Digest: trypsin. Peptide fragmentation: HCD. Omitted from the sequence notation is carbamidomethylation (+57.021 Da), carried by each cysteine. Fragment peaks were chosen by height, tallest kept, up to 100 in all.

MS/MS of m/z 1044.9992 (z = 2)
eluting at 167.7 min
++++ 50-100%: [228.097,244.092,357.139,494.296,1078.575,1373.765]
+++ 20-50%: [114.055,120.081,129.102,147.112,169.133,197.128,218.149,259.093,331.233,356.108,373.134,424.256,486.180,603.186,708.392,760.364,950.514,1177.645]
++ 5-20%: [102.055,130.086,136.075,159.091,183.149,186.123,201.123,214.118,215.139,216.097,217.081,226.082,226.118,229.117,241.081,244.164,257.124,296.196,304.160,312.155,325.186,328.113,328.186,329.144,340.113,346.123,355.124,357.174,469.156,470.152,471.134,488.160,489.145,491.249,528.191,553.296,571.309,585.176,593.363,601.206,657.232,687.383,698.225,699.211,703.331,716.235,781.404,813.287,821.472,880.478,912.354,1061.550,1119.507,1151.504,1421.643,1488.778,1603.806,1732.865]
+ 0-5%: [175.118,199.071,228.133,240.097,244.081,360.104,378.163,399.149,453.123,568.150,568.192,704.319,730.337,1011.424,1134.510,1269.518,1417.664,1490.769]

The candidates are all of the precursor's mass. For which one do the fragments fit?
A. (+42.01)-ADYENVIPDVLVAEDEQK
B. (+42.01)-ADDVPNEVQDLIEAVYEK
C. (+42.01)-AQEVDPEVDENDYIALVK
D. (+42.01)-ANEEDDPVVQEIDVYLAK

Choice D, (+42.01)-ANEEDDPVVQEIDVYLAK. For the b and y ions, the match counts are 2 for A, 2 for B, 3 for C and 24 for D.

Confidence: secure
Matched peaks: y1 at 147.112, y2 at 218.149, y3 at 331.233, y4 at 494.296, y5 at 593.363, y6 at 708.392, y7 at 821.472, y8 at 950.514, y9 at 1078.575, y10 at 1177.645, y12 at 1373.765, y12^2 at 687.383, y13 at 1488.778, y14 at 1603.806, y15 at 1732.865, b1 at 114.055, b2 at 228.097, b3 at 357.139, b4 at 486.180, b5 at 601.206, b6 at 716.235, b7 at 813.287, b8 at 912.354, b9 at 1011.424, y1-18 at 129.102, y1-17 at 130.086, y2-17 at 201.123, y9-17 at 1061.550, b3-17 at 340.113, b4-17 at 469.156, b6-18 at 698.225, b6-17 at 699.211, a3 at 329.144, int(PV-28) at 169.133, int(PV) at 197.128, int(NE-28) at 216.097, int(NE-18) at 226.082, int(VQ) at 228.133, int(ID) at 229.117, int(EE-18) at 241.081, int(NE) at 244.092, int(EE) at 259.093, int(PVV) at 296.196, int(DPV) at 312.155, int(DDP) at 328.113, int(IDV) at 328.186, int(NEE-18) at 355.124, int(VQE) at 357.174, int(EDD) at 360.104, int(NEE) at 373.134, int(DVY) at 378.163, int(PVVQ) at 424.256, int(NEED) at 488.160, int(EEDD) at 489.145, int(IDVY) at 491.249, int(PVVQE) at 553.296, E immonium at 102.055, Y immonium at 136.075